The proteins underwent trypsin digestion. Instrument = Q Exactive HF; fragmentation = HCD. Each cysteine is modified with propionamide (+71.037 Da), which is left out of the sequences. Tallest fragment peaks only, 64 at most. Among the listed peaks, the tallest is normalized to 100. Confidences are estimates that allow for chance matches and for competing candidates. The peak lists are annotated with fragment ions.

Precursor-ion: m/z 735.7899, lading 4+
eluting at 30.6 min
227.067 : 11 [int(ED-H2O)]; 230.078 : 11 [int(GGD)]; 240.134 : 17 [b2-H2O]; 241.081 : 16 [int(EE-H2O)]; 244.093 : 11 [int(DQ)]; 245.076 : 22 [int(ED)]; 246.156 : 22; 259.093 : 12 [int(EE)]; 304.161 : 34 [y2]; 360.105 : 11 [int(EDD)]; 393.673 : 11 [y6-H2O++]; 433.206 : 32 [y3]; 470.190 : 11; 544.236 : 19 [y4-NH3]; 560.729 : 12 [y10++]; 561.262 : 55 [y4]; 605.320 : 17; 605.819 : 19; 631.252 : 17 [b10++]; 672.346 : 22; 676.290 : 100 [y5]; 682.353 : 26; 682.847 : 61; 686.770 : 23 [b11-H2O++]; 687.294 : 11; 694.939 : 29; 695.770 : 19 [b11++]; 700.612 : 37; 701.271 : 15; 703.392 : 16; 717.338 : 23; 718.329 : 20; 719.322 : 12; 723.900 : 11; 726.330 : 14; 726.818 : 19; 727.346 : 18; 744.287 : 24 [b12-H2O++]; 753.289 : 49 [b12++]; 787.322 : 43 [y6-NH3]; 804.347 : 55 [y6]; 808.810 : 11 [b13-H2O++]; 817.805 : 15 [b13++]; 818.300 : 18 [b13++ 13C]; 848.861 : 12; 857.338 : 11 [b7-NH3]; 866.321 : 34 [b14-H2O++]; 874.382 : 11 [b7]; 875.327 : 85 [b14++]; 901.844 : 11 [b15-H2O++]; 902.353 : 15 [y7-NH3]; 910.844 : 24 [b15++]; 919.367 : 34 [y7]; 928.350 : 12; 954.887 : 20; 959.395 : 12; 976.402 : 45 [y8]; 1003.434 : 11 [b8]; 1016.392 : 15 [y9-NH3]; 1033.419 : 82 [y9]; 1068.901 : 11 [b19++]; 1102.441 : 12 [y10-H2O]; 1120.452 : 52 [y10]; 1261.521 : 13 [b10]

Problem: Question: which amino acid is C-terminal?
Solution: Residue: arginine (R).

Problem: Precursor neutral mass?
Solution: Subtract 1.00728 from the m/z and multiply the result by 4: 2939.130 Da.

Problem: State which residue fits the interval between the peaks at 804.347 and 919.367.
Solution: The peaks are 115.020 apart, matching aspartate (D) with residue mass 115.027.

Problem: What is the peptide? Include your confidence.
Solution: EKEKEDDEEEEDEDASGGDQDQEER
Confidence: 0.99
Next best: n/a